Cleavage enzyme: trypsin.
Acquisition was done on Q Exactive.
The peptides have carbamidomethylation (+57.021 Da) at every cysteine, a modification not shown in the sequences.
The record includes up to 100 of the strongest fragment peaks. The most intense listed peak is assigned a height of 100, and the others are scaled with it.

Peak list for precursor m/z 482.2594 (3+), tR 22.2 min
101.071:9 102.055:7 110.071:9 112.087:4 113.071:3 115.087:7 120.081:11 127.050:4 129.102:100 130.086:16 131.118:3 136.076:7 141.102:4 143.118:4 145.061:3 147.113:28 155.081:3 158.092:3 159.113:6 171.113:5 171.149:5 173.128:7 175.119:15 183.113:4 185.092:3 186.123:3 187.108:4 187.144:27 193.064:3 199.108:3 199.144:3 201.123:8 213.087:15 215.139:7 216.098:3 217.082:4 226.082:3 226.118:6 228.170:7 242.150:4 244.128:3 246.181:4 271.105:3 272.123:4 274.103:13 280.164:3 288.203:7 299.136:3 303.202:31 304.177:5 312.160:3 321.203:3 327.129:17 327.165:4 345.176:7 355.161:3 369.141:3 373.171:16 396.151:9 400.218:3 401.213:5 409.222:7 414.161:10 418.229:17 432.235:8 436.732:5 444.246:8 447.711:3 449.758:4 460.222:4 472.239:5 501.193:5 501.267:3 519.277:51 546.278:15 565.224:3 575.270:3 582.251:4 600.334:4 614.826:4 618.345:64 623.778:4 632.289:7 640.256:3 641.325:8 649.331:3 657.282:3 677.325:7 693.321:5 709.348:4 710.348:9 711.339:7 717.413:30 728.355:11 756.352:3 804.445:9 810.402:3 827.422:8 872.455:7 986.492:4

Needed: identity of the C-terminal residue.
Lysine [K].

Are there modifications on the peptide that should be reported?
Modifications to report: none.

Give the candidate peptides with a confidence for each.
VKPDNSSVVTDGVK (99%)

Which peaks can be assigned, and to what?
y_1 147.113 | y_2 246.181 | y_3 303.202 | y_4 418.229 | y_5 519.277 | y_6 618.345 | y_7 717.413 | y_8 804.445 | b_2 228.170 | b_6 641.325 | b_7 728.355 | b_8 827.422 | y_1-H2O 129.102 | y_1-NH3 130.086 | y_4-H2O 400.218 | y_5-H2O 501.267 | y_6-H2O 600.334 | b_6-H2O^2+ 312.160 | b_7-H2O 710.348 | b_8-NH3 810.402 | internal-DGV 272.123 | internal-TDG 274.103 | internal-PDN 327.129 | internal-VTDG 373.171 | internal-PDNS 414.161 | internal-PDNSS 501.193

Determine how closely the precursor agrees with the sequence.
The calculated m/z comes out at 482.2596, for an error of -0.4 ppm.

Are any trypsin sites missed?
None.

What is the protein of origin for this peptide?
Electron transfer flavoprotein subunit beta (ETFB, A0A671Y1S7), residues 21 to 34.

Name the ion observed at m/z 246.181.
m/z 246.181: y_2, the last 2 residues (VK), charge 1+.